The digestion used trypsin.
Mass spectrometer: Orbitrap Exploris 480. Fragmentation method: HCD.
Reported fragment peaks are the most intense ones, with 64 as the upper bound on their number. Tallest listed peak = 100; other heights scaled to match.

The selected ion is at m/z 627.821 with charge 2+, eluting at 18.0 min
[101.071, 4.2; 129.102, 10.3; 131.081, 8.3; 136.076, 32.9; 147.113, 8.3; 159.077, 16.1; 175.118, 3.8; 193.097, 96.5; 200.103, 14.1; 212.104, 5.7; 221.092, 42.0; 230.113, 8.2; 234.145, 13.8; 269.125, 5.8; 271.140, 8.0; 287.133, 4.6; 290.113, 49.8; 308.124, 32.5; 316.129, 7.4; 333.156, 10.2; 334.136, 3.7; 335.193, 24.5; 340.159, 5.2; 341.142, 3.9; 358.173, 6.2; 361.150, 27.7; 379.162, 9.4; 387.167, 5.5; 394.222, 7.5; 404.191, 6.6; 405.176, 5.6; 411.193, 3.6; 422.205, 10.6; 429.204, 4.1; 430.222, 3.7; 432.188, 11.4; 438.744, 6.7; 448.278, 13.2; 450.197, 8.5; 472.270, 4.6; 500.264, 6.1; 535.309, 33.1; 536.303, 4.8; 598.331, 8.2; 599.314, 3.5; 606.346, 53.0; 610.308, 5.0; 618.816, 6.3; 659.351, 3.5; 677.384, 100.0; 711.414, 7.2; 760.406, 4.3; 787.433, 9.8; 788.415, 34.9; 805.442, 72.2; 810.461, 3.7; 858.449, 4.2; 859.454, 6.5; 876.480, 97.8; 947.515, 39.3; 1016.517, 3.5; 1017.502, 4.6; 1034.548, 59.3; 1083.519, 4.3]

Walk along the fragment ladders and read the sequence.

In neutral form, the 2+ precursor at m/z 627.821 has a mass of 1253.627 Da.

y ions in order from the C-terminus, measured from water plus a proton (19.018):
y1 147.113: +128.095 = K
y2 234.145: +87.032 = S
y3 335.193: +101.048 = T
y4 448.278: +113.085 = L/I
y5 535.309: +87.031 = S
y6 606.346: +71.037 = A
y7 677.384: +71.038 = A
y8 805.442: +128.058 = Q
y9 876.480: +71.038 = A
y10 947.515: +71.035 = A
y11 1034.548: +87.033 = S
Difference between MH+ and the last y ion: 220.09 = possibly G + Y (order not shown)

b series (read from the N-terminus; start 1.007, a proton):
b2 221.092: +220.085 = possibly G + Y (order not shown)
b3 308.124: +87.032 = S
b4 379.162: +71.038 = A
b5 450.197: +71.035 = A

Reading, N- to C-terminus: [220.085 Da]SAAQAASLTSK (unresolved stretches are given as masses). L is written for L/I.

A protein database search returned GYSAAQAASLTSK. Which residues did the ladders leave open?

Gap 220.085 -> GY (220.085)
Peptide mass: 1253.625 Da (calculated).

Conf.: 0.99
Identified fragments:
147.113  y1
234.145  y2
335.193  y3
448.278  y4
535.309  y5
606.346  y6
677.384  y7
805.442  y8
876.480  y9
438.744  y9++
947.515  y10
1034.548  y11
599.314  y12++
221.092  b2
308.124  b3
379.162  b4
450.197  b5
129.102  y1-H2O
787.433  y8-H2O
788.415  y8-NH3
394.222  y8-H2O++
859.454  y9-NH3
290.113  b3-H2O
361.150  b4-H2O
432.188  b5-H2O
193.097  a2
422.205  a5
618.816  precursor-H2O++
131.081  SA-CO internal
159.077  SA internal
200.103  AQ internal
212.104  SAA-H2O internal
230.113  SAA internal
271.140  AAQ internal
358.173  SAAQ internal
101.071  imm Q
136.076  imm Y